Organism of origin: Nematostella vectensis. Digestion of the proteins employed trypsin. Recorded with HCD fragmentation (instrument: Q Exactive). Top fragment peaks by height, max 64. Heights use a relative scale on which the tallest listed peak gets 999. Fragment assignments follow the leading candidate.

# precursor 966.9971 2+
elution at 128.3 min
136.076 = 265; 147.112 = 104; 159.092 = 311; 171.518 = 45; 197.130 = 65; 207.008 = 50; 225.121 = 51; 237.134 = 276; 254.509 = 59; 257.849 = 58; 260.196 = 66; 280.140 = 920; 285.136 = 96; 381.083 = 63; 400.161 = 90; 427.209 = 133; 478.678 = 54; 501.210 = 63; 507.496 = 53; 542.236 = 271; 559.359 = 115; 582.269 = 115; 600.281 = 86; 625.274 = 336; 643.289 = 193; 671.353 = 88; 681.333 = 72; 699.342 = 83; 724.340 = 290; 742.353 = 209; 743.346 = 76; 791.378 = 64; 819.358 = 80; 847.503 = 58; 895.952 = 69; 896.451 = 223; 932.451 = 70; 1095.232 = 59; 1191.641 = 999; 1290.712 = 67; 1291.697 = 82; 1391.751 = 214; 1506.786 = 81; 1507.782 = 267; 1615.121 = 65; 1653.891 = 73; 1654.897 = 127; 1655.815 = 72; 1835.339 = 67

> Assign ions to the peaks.
136.076 immonium Y | 147.112 y1+ | 159.092 immonium W | 197.130 int VP | 260.196 y2+ | 280.140 b2+ | 285.136 int HF | 400.161 int HFD | 427.209 b3+ | 501.210 int HFDT | 542.236 b4+ | 559.359 y4+ | 625.274 b5-H2O+ | 643.289 b5+ | 724.340 b6-H2O+ | 742.353 b6+ | 895.952 y15++ | 1191.641 y10+ | 1290.712 y11+ | 1391.751 y12+ | 1506.786 y13+

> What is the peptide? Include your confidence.
[+43.0058]-VHFDTVPVEGSYWILK
ID confidence: 90%

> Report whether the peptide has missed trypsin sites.
The peptide contains none.

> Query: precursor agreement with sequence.
The calculated value is m/z 966.9964, and the resulting error is +0.8 ppm.

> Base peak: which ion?
What appears at m/z 1191.641 is y10+, namely the last 10 residues (PVEGSYWILK), charge 1+.